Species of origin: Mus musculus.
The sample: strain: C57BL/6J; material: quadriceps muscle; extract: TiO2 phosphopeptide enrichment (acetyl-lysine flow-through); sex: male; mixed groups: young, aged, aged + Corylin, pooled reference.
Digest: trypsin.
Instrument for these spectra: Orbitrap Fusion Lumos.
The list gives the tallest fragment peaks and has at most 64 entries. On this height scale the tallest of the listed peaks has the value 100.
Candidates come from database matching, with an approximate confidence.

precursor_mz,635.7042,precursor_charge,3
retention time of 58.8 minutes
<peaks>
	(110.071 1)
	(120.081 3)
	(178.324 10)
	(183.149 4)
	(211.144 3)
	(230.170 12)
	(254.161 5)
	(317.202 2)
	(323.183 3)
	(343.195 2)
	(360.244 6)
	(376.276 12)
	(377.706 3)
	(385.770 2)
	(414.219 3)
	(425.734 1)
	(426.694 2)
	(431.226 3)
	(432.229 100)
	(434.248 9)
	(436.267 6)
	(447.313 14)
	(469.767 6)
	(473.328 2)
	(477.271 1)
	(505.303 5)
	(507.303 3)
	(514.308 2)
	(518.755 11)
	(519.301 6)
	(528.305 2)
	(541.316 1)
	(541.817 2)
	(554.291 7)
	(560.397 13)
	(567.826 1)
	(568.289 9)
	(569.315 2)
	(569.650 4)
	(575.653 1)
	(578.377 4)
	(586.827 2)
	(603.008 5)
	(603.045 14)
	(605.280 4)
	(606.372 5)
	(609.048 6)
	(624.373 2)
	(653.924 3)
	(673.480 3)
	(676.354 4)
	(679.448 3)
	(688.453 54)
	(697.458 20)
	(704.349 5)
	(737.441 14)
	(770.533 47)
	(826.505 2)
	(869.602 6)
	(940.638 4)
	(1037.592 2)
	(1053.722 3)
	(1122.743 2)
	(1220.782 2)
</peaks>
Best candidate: [TMT6plex]-SDPRS[Phospho]LAVPIIAK[TMT6plex] 99%
PTMs: a TMT 6/10/11-plex tag on the N-terminus, phosphorylation on S5 and a TMT 6/10/11-plex tag on K13; Error: +0.3 ppm; Explained intensity: 75%; Cleavages seen: 11 of 12; Neutral mass: 1904.091 Da; Residues whose order the peaks leave open: P3-R4
Peak annotations: 183.149 [int(PI-CO)] | 211.144 [int(PI)] | 230.170 [whole tag] | 254.161 [int(PR)] | 317.202 [b1] | 343.195 [b4 2+] | 376.276 [y1] | 377.706 [b5-H3PO4 2+] | 385.770 [y5 2+] | 414.219 [b2-H2O] | 426.694 [b5 2+] | 432.229 [b2] | 434.248 [b6-H3PO4 2+] | 447.313 [y2] | 469.767 [b7-H3PO4 2+] | 518.755 [b7 2+] | 519.301 [b8-H3PO4 2+] | 560.397 [y3] | 567.826 [b9-H3PO4 2+] | 568.289 [b8 2+] | 603.045 [parent-H3PO4 3+] | 605.280 [int(PRS[Phospho]LA)] | 624.373 [b10-H3PO4 2+] | 673.480 [y4] | 688.453 [y11-H3PO4 2+] | 704.349 [int(PRS[Phospho]LAV)] | 737.441 [y11 2+] | 770.533 [y5] | 869.602 [y6] | 940.638 [y7] | 1037.592 [b8-H3PO4] | 1053.722 [y8] | 1122.743 [y9-H3PO4]